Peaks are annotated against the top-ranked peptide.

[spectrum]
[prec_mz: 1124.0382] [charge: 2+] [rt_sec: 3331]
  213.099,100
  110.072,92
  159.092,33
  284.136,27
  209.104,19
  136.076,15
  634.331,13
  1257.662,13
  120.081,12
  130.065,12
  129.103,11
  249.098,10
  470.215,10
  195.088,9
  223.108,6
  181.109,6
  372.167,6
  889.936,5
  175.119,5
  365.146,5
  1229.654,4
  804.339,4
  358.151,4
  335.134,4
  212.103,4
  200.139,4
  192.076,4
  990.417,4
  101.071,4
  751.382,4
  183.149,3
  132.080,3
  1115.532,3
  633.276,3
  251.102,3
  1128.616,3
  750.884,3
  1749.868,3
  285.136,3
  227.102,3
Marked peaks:
213.099 → y2
110.072 → imm(H)
159.092 → imm(W)
284.136 → y3
209.104 → int(AH)
136.076 → imm(Y)
634.331 → b5
1257.662 → b11
470.215 → y4
195.088 → y2-H2O
223.108 → a2
181.109 → int(AH-CO)
365.146 → b3
804.339 → y7
358.151 → int(WGN)
335.134 → int(GNY)
990.417 → y8
751.382 → b13++ M+1
1115.532 → precursor-NH3++
633.276 → y5
251.102 → b2
1128.616 → b10
750.884 → b13++
Peptide call: SYNLRPGNLLEWGNYWAHG
Probability: 0.99
Molecular formula: C104H143N29O28; Monoisotopic mass: 2246.0657 Da; Share of listed intensity explained: 80%; Observed mass: 2246.062 Da

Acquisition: The sample under study is from Macrostomum lignano. Digestion was done with trypsin. Spectra were recorded on Q Exactive using HCD fragmentation.